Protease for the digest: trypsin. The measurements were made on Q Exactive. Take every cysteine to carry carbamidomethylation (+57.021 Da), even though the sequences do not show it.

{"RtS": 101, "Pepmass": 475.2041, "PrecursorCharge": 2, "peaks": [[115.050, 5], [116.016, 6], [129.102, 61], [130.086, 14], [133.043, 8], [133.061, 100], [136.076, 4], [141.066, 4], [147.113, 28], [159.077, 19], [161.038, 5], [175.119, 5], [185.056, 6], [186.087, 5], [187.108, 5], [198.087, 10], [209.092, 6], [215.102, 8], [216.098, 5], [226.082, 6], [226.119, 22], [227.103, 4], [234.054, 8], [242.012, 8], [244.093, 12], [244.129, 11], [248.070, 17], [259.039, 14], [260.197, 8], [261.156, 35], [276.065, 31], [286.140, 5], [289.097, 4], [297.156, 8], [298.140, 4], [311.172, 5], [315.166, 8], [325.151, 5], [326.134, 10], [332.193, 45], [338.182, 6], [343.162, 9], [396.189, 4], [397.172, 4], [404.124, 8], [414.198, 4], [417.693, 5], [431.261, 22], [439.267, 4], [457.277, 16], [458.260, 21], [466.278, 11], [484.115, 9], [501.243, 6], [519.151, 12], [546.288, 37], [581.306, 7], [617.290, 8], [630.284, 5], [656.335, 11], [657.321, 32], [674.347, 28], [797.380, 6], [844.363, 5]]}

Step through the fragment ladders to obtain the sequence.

For precursor m/z 475.2041 and charge 2+: neutral mass 948.394 Da.

y-ion ladder, read starting at the C-terminus, from H2O plus a proton (19.018):
y1 147.113: +128.095 = K
y2 261.156: +114.043 = N
y3 332.193: +71.037 = A
y4 431.261: +99.068 = V
y5 546.288: +115.027 = D
y6 674.347: +128.059 = Q
Going from the last y ion to the whole peptide (MH+): 275.05 = perhaps C(+57.02) + D (order unknown)

b-ion series, N-terminus onward, starting at 1.007 (a proton):
b2 276.065: +275.058 = perhaps C(+57.02) + D (order unknown)
b3 404.124: +128.059 = Q
b4 519.151: +115.027 = D

From these steps alone: (275.058 Da)QDVANK.

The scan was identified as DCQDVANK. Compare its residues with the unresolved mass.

275.058 Da is DC[+57.0215], whose residues add up to 275.058.
Total: 948.397 Da calculated, 948.394 Da from the precursor.

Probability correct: 99%
Interpreted peaks: y1-H2O = 129.102 | y1-NH3 = 130.086 | immonium C(cam) = 133.043 | y1 = 147.113 | internal AN = 186.087 | internal DV-CO = 187.108 | internal DV = 215.102 | internal QD-CO = 216.098 | internal QD = 244.093 | y2-NH3 = 244.129 | a2 = 248.070 | y2 = 261.156 | b2 = 276.065 | internal DVA = 286.140 | internal CQ = 289.097 | y3-NH3 = 315.166 | y3 = 332.193 | internal QDV = 343.162 | b3 = 404.124 | internal QDVA = 414.198 | y7++ = 417.693 | y4 = 431.261 | b4 = 519.151 | y5 = 546.288 | y6-H2O = 656.335 | y6-NH3 = 657.321 | y6 = 674.347